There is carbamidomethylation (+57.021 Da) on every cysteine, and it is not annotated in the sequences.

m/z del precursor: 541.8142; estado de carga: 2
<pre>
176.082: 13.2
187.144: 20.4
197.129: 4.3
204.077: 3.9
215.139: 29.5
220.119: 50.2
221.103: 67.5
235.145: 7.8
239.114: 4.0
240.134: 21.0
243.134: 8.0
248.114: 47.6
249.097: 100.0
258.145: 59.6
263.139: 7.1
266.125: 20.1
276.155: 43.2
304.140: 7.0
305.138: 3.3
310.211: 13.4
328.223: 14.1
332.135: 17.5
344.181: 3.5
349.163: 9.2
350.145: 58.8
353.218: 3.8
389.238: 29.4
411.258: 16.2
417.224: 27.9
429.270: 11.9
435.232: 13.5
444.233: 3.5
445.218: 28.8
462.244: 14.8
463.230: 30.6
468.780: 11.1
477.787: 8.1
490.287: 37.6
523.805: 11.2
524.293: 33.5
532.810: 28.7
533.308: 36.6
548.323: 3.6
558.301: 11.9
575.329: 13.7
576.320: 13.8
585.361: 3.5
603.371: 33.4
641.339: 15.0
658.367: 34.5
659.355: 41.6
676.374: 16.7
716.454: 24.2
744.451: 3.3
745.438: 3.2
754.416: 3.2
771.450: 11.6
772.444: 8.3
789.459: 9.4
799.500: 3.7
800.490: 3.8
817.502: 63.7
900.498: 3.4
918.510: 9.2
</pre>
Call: QHTLLTLEK 99%
Elemental formula: C48H83N13O15; Monoisotopic mass: 1081.6132 Da; Explained intensity: 67%; Bonds covered: 7 of 8; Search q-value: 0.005
Peak assignments: 187.144 = internal TL-CO, 197.129 = internal TL-H2O, 215.139 = internal TL, 221.103 = internal HT-H2O, 239.114 = internal HT, 243.134 = internal LE, 248.114 = b2-H2O, 249.097 = b2-NH3, 258.145 = y2-H2O, 266.125 = b2, 276.155 = y2, 310.211 = internal TLL-H2O, 328.223 = internal TLL, 344.181 = internal TLE, 349.163 = b3-H2O, 350.145 = b3-NH3, 389.238 = y3, 429.270 = internal TLLT, 462.244 = b4-H2O, 463.230 = b4-NH3, 468.780 = y8-H2O 2+, 477.787 = y8 2+, 490.287 = y4, 532.810 = precursor-H2O 2+, 533.308 = precursor-H2O 2+ isotope, 575.329 = b5-H2O, 585.361 = y5-H2O, 603.371 = y5, 676.374 = b6-H2O, 716.454 = y6, 789.459 = b7-H2O, 817.502 = y7, 918.510 = b8-H2O

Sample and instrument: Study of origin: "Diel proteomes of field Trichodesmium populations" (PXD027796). Sample details: organism: Trichodesmium; material: colonies of mixed morphology; setting: open ocean surface, subtropical Atlantic; extract: SDS protein extract, tryptic digest. Cleavage enzyme: trypsin. Spectrometer: Q Exactive HF.